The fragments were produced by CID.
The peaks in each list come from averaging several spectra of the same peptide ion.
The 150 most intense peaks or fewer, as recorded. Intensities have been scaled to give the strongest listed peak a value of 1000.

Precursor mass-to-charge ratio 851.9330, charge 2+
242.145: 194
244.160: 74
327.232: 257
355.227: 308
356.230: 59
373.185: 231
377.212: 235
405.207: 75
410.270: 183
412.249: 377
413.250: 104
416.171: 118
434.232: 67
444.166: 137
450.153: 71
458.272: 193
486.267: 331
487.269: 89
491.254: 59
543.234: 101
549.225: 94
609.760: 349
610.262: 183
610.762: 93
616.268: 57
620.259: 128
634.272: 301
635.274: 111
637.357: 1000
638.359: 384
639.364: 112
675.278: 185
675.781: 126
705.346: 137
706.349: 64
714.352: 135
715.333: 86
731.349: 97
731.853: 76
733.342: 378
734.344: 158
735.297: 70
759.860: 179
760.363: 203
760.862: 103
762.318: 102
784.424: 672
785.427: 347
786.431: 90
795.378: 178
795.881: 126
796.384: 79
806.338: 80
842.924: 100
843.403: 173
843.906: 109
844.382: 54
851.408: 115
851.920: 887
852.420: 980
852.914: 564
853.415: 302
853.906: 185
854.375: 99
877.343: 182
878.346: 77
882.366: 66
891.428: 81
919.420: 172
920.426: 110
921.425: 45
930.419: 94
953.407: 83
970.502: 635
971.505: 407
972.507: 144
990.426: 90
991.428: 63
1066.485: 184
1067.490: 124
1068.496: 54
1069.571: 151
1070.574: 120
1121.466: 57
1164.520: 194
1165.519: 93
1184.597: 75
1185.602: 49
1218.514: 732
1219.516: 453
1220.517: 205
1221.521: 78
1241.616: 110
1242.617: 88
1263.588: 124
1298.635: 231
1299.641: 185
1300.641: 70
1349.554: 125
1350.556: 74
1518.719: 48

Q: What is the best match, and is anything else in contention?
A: IAGYGGDVWFPQPAPK (confidence 99%)

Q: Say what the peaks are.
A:
244.160	y2 +PK
412.249	y4 +PA
637.357	y6 +PQ
784.424	y7 +F
970.502	y8 +W
1069.571	y9 +V
1184.597	y10 +D
1241.616	y11 +G
1298.635	y12 +G
731.349	y13²⁺ +Y
1518.719	y14 +G
759.860	y14²⁺
795.378	y15²⁺ +A
242.145	b3 +IAG
405.207	b4 +Y
634.272	b7 +GGD
733.342	b8 +V
919.420	b9 +W
1066.485	b10 +F
616.268	b7-H2O
715.333	b8-H2O
377.212	a4
705.346	a8
891.428	a9
842.924	prec-H2O²⁺
843.403	prec-NH3²⁺
851.920	prec²⁺
373.185	int. FPQ
491.254	int. PQPAP
413.250	y4 M+1
635.274	b7 M+1
638.359	y6 M+1
639.364	y6 M+2
706.349	a8 M+1
731.853	y13²⁺ M+1
734.344	b8 M+1
760.363	y14²⁺ M+1
760.862	y14²⁺ M+2
785.427	y7 M+1
786.431	y7 M+2
795.881	y15²⁺ M+1
796.384	y15²⁺ M+2
843.906	prec-NH3²⁺ M+1
852.420	prec²⁺ M+1
852.914	prec²⁺ M+2
853.415	prec²⁺ M+3
920.426	b9 M+1
921.425	b9 M+2
971.505	y8 M+1
972.507	y8 M+2
1067.490	b10 M+1
1068.496	b10 M+2
1070.574	y9 M+1
1185.602	y10 M+1
1242.617	y11 M+1
1299.641	y12 M+1
1300.641	y12 M+2